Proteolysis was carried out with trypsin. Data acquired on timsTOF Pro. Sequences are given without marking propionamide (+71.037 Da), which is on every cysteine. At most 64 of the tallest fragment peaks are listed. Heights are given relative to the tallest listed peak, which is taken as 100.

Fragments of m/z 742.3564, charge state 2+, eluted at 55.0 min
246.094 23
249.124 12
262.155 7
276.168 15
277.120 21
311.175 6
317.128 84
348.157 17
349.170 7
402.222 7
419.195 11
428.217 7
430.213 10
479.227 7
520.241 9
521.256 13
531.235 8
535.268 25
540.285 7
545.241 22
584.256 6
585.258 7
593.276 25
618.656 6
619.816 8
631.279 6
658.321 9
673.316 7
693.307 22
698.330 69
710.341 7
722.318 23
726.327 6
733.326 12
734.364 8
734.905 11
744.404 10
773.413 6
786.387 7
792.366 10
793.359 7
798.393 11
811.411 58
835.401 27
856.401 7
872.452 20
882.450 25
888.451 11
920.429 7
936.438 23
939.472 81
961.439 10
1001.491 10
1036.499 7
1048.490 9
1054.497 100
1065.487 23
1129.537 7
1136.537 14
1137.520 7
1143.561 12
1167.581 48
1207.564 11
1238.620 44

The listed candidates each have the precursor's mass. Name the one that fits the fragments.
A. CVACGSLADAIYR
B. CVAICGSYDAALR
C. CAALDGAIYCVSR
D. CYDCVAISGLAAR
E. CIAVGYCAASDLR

(C)

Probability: 99%
Interpreted peaks: 262.155 -> y2; 535.268 -> y4; 698.330 -> y5; 811.411 -> y6; 882.450 -> y7; 939.472 -> y8; 1054.497 -> y9; 1167.581 -> y10; 1238.620 -> y11; 619.816 -> y11^2; 246.094 -> b2; 317.128 -> b3; 430.213 -> b4; 545.241 -> b5; 786.387 -> b8; 1036.499 -> y9-18; 584.256 -> b6-18